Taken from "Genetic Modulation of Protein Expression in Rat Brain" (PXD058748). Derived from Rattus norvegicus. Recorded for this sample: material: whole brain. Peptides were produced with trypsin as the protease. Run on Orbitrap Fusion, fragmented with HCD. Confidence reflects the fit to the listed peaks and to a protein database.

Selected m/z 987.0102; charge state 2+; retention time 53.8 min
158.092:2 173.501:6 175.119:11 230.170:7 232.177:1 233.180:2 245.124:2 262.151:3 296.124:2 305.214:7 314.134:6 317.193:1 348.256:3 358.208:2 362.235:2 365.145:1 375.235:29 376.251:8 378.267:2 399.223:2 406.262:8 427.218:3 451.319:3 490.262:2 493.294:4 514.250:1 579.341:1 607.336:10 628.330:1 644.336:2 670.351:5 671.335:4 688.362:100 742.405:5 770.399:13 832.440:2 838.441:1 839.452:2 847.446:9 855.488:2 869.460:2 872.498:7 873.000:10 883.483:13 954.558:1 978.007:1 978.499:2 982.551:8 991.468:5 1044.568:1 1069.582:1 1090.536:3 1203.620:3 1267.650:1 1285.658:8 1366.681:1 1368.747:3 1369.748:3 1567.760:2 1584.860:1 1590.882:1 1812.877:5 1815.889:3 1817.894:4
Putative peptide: (tmtpro)-TSNYLVSTDPTDLSR
Probability correct: 0.99
Chemical formula: C78[13C]7H138N20[15N]2O31 | Calculated monoisotopic mass: 1972.0074 Da | Mass error: -0.8 ppm | Intensity explained: 74% | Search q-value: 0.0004 | Organism: Rattus norvegicus
Assigned peaks:
- y1-17, 158.09
- y1, 175.12
- y2-17, 245.12
- y2, 262.15
- int(TDP-18), 296.12
- tag ion, 305.21
- int(TDP), 314.13
- y3-17, 358.21
- int(SNY), 365.15
- y3, 375.24
- a1, 378.27
- b1, 406.26
- int(PTDL), 427.22
- y4, 490.26
- b2, 493.29
- int(PTDLS), 514.25
- a3, 579.34
- b3, 607.34
- y6-18, 670.35
- y6-17, 671.34
- y6, 688.36
- a4, 742.41
- b4, 770.40
- a5, 855.49
- b5, 883.48
- a6, 954.56
- precursor-18^2, 978.01
- precursor-17^2, 978.50
- b6, 982.55
- y9, 991.47
- b7, 1069.58
- y10, 1090.54
- y11, 1203.62
- b9-18, 1267.65
- b9, 1285.66
- y12, 1366.68
- y14, 1567.76